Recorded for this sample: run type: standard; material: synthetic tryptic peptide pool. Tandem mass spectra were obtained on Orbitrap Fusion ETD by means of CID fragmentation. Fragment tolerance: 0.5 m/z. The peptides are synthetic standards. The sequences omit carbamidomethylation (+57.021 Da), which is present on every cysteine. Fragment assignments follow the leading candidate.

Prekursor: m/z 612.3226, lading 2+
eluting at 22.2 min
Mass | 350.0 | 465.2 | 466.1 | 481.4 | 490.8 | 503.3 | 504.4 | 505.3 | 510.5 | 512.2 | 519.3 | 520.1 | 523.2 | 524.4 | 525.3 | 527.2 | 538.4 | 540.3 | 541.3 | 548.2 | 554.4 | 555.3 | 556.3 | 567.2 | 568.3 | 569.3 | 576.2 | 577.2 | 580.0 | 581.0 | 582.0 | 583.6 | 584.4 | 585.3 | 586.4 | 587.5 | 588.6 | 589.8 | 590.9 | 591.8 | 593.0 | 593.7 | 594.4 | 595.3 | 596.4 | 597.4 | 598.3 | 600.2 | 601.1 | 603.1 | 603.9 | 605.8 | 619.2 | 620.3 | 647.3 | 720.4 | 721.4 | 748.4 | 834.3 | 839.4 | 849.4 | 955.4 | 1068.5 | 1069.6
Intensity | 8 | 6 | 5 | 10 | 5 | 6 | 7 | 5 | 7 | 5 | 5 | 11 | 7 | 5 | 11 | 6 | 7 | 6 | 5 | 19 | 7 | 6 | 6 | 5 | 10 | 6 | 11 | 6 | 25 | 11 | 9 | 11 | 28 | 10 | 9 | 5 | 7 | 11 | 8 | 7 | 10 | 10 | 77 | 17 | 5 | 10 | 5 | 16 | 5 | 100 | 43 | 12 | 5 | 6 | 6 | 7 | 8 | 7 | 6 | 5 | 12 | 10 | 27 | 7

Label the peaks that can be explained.
  647.3 y5
  748.4 y6
  849.4 y7
  525.3 y9(2+)
  955.4 b9
  1068.5 b10
  603.1 prec-H2O(2+)
  1069.6 b10+i

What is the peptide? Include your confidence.
SSSLTTHQIIH (99%)

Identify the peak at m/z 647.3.
Ion: y5. m/z: 647.3. Corresponds to the last 5 residues (HQIIH), charge 1+.

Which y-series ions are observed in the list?
y5, y6, y7 and y9.

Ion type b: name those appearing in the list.
b9 and b10.